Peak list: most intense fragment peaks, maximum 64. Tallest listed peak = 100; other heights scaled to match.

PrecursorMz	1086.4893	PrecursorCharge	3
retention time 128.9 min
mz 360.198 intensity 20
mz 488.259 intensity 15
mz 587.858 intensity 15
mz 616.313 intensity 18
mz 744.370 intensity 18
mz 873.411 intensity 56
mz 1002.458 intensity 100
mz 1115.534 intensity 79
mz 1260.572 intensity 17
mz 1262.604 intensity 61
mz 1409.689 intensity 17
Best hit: MNVAYHSTNELSNDASNFFLEEQQQGQR
Estimated confidence: probable
Mods: none
Molecular formula: C137H205N41O50S
Calculated mass: 3256.4480 Da
Mass error: -0.6 ppm
Bonds covered: 10 of 27
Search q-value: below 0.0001
Species: Saccharomyces cerevisiae
Order not fixed by the main ion series: M1-L11, S12-N17, G26-R28
Labelled peaks: 360.198 = y3+, 488.259 = y4+, 616.313 = y5+, 744.370 = y6+, 873.411 = y7+, 1002.458 = y8+, 1115.534 = y9+, 1262.604 = y10+, 1409.689 = y11+, 1260.572 = b11+

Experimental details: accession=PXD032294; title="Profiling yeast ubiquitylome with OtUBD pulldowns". Source species: Saccharomyces cerevisiae. Experimental condition: material: whole cell lysate, affinity pulldown eluate; medium: YPD; time: mid-exponential phase. Cleaved with trypsin. Spectra from Q Exactive.